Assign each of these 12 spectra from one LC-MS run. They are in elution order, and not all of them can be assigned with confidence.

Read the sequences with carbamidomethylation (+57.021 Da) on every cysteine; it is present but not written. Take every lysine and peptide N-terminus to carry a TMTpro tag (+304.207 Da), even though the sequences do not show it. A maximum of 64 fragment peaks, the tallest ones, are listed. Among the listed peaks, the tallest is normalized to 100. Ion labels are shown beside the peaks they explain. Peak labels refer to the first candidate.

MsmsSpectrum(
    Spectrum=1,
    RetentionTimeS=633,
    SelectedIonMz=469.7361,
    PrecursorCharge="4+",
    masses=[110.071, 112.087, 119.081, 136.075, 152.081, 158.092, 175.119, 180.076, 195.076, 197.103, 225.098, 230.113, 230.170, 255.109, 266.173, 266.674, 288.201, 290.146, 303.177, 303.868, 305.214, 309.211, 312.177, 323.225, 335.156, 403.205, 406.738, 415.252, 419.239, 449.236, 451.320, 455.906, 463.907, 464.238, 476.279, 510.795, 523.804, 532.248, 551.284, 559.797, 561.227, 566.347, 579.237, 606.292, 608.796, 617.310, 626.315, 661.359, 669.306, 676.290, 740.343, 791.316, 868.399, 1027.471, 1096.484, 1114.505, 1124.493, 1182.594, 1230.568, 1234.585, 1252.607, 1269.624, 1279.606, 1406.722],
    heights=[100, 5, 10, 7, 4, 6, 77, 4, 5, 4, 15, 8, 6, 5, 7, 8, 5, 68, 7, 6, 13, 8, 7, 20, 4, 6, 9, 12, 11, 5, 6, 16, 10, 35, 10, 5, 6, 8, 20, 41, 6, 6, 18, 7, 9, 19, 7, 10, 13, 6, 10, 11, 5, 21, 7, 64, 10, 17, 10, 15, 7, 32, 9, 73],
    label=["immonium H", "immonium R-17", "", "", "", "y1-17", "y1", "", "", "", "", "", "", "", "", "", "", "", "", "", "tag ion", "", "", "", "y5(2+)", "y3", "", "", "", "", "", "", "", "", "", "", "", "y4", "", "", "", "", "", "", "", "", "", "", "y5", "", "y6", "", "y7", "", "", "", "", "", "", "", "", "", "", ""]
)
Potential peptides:
#1 TQASQSTQAHENNR [0.90]
Intensity explained: 25%; Observed mass: 1874.915 Da; Order not shown by the fragments: T1-T7

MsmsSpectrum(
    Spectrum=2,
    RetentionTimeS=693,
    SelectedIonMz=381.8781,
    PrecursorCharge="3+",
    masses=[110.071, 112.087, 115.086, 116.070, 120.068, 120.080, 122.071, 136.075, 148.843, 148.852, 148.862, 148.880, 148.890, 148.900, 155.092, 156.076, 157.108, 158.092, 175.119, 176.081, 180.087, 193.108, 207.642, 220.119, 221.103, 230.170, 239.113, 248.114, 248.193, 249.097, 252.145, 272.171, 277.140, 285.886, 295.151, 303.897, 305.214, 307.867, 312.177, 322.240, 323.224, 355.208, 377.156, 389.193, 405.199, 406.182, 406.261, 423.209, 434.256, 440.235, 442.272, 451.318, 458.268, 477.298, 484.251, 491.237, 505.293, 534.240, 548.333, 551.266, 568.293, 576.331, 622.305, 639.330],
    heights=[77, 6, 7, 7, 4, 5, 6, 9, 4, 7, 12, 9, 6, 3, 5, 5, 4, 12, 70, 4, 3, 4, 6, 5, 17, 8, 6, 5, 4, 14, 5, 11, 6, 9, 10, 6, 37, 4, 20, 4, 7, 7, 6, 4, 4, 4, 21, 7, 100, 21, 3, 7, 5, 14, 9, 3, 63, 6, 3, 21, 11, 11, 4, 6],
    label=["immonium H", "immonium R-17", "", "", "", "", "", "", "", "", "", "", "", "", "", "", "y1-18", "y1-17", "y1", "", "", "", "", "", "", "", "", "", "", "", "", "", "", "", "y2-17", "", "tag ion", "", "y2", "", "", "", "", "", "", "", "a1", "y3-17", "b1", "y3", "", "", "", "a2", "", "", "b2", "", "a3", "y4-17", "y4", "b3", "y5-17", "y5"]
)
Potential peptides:
#1 EAAQQHR [0.99]
Intensity explained: 65%; Observed mass: 1142.612 Da; Order not shown by the fragments: none

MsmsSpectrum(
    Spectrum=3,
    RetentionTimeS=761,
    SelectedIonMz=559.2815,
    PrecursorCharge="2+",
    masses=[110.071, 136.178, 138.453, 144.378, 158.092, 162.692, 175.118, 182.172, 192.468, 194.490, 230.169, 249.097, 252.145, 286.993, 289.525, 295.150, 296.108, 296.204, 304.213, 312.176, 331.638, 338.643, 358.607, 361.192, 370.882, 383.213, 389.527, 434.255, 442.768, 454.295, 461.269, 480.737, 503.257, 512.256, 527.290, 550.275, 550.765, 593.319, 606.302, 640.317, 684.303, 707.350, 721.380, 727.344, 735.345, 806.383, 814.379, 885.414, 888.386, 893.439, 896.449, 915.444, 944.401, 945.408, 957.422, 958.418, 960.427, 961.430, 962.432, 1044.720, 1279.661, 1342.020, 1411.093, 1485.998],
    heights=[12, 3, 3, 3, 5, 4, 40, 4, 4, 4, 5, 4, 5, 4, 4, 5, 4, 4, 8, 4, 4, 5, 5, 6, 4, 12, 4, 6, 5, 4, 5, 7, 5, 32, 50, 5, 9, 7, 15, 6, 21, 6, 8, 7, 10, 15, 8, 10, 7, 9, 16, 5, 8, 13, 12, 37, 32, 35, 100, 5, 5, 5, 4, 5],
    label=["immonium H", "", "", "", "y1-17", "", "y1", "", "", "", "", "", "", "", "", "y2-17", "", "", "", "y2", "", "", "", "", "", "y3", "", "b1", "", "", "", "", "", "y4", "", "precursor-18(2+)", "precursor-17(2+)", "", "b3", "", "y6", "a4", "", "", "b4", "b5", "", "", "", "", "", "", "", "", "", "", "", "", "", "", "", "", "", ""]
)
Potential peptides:
#1 EGDEAHR [0.98]
Intensity explained: 28%; Observed mass: 1116.548 Da; Order not shown by the fragments: G2-D3

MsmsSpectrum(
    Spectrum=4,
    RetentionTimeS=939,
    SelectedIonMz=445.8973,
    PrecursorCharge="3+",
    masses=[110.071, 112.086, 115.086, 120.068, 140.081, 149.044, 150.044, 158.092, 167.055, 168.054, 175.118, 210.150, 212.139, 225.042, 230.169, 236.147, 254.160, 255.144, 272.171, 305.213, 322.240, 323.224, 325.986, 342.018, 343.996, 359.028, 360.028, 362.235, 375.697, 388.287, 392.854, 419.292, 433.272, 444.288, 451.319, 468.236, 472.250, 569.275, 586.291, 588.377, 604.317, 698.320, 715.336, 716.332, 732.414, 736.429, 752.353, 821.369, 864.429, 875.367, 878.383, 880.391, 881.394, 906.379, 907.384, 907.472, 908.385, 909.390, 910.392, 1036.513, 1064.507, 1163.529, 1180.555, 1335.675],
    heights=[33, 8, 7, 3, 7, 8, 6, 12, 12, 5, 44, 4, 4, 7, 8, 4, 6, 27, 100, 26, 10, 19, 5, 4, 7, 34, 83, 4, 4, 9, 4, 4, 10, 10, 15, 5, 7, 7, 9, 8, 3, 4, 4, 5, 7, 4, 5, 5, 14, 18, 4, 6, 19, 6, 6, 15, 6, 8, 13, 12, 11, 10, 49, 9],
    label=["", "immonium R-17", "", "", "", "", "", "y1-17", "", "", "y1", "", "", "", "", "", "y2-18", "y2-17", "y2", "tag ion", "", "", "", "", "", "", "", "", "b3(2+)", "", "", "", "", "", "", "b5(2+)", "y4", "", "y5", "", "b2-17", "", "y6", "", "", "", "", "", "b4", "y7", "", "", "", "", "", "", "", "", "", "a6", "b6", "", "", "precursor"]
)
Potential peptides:
#1 RCENAEPR [0.99]
Intensity explained: 39%; Observed mass: 1334.670 Da; Order not shown by the fragments: none

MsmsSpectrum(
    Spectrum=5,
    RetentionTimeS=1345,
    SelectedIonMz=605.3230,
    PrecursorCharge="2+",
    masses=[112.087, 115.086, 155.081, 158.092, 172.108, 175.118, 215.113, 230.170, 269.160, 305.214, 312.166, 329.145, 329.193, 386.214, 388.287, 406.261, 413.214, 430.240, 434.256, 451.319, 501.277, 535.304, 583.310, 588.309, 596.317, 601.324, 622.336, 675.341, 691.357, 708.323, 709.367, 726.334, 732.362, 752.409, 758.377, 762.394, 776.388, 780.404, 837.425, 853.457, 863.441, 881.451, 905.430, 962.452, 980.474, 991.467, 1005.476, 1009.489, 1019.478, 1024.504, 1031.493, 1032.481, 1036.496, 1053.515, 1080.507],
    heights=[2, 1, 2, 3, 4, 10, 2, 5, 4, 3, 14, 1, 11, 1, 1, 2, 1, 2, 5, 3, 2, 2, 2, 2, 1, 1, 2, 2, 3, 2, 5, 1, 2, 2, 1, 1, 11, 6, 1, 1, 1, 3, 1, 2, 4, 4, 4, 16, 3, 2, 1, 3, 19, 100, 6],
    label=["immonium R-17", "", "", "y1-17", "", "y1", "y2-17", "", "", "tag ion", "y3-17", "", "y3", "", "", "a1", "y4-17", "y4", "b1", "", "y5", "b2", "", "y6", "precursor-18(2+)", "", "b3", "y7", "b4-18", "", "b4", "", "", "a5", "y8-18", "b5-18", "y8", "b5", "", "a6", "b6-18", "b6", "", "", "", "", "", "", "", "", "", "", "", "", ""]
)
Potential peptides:
#1 ETSSATPGR [0.99]
Intensity explained: 34%; Observed mass: 1208.631 Da; Order not shown by the fragments: P7-G8

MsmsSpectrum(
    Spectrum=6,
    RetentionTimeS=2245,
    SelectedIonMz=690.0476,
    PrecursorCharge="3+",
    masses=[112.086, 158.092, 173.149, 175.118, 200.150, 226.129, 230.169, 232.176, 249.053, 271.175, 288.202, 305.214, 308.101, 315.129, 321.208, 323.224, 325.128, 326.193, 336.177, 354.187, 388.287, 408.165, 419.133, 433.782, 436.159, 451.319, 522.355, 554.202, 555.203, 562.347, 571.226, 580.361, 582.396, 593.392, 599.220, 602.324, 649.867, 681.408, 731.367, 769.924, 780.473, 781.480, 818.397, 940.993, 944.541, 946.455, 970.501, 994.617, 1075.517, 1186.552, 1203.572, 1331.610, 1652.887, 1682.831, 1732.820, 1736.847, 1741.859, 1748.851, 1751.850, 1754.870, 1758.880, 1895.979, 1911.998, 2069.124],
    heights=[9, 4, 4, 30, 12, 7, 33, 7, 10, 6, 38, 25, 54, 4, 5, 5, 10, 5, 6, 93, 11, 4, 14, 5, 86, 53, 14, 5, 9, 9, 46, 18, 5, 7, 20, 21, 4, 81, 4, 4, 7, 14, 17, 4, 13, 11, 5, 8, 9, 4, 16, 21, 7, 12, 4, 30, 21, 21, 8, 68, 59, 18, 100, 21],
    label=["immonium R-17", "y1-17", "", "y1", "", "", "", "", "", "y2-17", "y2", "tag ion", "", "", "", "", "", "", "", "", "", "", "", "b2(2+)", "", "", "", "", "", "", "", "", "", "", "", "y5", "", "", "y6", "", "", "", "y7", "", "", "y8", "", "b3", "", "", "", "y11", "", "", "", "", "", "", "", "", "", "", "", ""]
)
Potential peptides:
#1 KEQQQSEANELR [0.90]
Intensity explained: 15%; Observed mass: 2067.121 Da; Order not shown by the fragments: A8-E10

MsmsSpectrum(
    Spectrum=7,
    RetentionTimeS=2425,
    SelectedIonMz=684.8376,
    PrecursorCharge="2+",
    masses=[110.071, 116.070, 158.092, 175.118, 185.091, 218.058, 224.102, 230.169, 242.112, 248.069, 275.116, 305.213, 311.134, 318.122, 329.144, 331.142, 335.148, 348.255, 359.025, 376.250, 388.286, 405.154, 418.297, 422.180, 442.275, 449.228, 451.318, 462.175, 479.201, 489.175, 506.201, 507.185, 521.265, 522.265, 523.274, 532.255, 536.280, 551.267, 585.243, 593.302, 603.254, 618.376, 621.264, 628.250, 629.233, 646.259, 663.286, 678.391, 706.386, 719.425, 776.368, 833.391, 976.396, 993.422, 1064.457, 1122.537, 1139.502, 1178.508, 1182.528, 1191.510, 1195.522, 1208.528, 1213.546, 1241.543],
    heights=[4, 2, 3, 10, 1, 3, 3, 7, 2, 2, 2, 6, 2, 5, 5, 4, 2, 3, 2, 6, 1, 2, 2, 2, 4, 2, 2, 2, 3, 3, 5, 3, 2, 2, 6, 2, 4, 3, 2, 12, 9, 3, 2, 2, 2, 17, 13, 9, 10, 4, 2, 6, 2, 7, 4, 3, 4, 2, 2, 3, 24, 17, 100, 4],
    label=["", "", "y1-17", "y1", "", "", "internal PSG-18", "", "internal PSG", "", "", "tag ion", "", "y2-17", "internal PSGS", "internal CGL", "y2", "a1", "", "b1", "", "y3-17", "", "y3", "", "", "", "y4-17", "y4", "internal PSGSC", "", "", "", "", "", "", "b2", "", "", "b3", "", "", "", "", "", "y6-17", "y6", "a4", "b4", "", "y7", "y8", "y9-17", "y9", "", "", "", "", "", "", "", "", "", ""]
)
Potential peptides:
#1 ACGLPSGSCR [0.99]
Intensity explained: 37%; Observed mass: 1367.661 Da; Order not shown by the fragments: P5-S6

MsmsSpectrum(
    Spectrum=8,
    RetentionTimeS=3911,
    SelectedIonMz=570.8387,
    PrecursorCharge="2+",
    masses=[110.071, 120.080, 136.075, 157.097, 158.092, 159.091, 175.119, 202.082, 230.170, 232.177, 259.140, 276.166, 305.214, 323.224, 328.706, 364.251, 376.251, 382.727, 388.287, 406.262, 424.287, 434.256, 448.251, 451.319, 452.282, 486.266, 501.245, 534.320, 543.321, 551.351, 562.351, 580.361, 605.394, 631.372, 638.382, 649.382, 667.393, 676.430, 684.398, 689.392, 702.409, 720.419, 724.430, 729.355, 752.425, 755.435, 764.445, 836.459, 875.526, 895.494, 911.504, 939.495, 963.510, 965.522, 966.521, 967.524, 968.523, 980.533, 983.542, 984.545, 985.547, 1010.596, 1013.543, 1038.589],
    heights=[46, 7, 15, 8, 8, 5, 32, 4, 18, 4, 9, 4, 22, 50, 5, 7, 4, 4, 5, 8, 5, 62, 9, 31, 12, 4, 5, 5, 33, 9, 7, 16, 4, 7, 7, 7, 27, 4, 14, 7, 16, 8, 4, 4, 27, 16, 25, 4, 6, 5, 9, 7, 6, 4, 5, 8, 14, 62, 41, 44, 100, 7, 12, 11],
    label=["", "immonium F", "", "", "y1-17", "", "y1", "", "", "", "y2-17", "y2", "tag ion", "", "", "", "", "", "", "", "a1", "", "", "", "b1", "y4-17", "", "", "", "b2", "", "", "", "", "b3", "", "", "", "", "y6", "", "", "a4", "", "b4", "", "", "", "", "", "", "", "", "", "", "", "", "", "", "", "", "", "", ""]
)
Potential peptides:
#1 FVSNITR [0.90]
Intensity explained: 16%; Observed mass: 1139.663 Da; Order not shown by the fragments: none

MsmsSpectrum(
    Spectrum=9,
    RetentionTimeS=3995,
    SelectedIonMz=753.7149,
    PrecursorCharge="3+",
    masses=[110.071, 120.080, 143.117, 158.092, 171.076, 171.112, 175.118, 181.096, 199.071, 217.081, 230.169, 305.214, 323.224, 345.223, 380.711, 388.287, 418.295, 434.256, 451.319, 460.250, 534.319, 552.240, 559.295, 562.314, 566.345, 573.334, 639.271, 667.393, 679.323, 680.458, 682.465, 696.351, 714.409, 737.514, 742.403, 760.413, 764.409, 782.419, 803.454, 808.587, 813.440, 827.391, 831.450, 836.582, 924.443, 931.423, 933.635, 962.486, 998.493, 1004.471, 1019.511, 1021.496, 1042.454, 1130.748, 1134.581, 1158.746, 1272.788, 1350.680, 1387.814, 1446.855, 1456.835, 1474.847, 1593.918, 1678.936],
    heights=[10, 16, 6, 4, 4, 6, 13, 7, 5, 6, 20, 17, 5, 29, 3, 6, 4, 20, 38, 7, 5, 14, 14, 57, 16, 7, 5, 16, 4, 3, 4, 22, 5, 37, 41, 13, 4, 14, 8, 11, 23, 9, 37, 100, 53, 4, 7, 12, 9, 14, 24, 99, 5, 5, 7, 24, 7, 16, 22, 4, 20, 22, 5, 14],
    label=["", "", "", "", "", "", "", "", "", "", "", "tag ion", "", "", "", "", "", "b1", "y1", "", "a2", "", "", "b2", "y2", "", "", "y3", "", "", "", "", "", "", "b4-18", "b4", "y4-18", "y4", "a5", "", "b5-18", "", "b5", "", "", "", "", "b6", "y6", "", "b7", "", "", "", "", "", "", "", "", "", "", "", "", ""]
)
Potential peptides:
#1 EQPTAMGLESEDTDK [0.99]
Intensity explained: 33%; Observed mass: 2258.123 Da; Order not shown by the fragments: P3-T4, L8-E9, S10-E11
Likely interfering peptide: KVPPQNDSFGAQLPPMHQQQR (4+, m/z 753.66): y1 175.118, y4 559.295, y5 696.351, y6 827.391, b2 836.582, y7 924.443, b3 933.635, y8 1021.496, y9 1134.581, b5 1158.746, b6 1272.788, b7 1387.814, b8 1474.847, b10 1678.936

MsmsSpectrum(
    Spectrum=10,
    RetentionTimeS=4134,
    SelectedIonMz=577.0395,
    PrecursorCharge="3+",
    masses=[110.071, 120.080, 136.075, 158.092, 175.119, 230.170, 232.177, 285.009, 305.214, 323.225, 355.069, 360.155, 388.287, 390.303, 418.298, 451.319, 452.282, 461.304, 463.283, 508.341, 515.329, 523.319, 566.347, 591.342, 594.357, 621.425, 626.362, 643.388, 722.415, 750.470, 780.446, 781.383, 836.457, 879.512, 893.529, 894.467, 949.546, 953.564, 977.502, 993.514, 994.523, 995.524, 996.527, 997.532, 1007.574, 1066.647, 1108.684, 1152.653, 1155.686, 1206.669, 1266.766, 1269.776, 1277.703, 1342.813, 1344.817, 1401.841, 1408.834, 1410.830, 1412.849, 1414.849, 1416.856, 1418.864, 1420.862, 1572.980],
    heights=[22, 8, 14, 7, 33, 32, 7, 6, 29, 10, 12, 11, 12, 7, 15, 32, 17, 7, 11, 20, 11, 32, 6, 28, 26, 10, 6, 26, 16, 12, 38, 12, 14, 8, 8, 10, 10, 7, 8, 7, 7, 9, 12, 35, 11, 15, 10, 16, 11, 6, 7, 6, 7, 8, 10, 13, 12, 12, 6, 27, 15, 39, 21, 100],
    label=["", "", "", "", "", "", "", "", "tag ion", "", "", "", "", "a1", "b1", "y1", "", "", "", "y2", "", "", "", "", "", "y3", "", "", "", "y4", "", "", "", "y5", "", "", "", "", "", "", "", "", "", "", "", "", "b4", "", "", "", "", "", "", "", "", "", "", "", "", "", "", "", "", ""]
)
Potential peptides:
#1 LKEELGK [0.55]
#2 LKEEIGK [0.35]
The I/L forms fit the peaks equally well.
Observed mass: 1728.097 Da
Likely interfering peptide: FAAQNLHQNLIR (3+, m/z 577.00): y1 175.119, y4 515.329, b2 523.319, b3 594.357, y5 643.388, b4 722.415, y6 780.446, b5 836.457, y7 893.529, b6 949.546, y8 1007.574, y10 1206.669, y11 1277.703

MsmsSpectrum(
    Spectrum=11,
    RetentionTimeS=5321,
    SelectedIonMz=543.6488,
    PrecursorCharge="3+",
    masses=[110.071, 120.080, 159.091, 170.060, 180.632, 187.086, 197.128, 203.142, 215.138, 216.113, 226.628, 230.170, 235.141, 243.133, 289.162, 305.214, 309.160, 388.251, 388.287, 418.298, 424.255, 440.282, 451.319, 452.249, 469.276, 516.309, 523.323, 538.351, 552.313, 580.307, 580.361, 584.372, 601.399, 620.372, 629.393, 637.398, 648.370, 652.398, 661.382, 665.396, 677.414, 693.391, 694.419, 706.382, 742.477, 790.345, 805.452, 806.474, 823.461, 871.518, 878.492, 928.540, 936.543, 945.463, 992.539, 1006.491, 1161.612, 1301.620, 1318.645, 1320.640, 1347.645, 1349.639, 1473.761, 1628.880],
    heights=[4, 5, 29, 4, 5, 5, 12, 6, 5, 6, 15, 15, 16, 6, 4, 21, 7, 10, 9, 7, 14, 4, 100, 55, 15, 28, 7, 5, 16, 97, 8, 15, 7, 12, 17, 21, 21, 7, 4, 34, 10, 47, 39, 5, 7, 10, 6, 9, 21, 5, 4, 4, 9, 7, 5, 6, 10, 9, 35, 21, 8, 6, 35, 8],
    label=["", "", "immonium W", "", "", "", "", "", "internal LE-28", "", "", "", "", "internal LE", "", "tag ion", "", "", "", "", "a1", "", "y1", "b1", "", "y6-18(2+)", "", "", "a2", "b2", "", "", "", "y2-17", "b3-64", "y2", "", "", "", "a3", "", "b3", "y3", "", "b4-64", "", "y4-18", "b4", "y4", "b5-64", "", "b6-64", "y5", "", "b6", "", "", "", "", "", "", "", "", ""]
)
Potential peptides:
#1 M(ox)QILEGWK [0.99]
Intensity explained: 61%; Observed mass: 1627.925 Da; Order not shown by the fragments: none

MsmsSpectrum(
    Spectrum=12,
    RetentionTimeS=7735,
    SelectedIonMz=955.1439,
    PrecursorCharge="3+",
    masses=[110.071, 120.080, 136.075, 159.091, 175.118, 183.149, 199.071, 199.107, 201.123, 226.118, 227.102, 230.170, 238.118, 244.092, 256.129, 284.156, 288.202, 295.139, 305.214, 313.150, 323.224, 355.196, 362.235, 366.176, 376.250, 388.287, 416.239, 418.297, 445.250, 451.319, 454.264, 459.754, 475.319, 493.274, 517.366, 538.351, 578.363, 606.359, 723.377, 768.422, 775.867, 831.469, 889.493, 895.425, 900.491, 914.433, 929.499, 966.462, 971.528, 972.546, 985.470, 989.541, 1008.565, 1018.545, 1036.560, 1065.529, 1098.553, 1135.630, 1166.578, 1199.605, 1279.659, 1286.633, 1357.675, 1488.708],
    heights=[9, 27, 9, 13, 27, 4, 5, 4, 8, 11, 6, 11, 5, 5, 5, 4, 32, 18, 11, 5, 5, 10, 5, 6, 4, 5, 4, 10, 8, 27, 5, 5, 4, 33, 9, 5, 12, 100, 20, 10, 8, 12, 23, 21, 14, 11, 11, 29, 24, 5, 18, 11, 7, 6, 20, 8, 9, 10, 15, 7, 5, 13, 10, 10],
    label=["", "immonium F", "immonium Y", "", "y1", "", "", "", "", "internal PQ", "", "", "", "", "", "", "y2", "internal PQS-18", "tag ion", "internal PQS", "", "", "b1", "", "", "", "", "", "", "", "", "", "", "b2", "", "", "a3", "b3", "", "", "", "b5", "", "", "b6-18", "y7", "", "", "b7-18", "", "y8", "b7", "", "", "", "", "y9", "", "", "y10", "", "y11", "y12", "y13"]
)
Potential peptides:
#1 GMIPQSAVDTAMASTLANFYSDLR [0.99]
Intensity explained: 53%; Observed mass: 2862.410 Da; Order not shown by the fragments: P4-Q5, S6-A7, V8-A11, N18-D22

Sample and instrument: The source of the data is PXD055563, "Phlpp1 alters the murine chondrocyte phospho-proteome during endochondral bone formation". The origin of the sample is Mus musculus. The peptides result from digestion with trypsin. Source instrument: Orbitrap Fusion Lumos.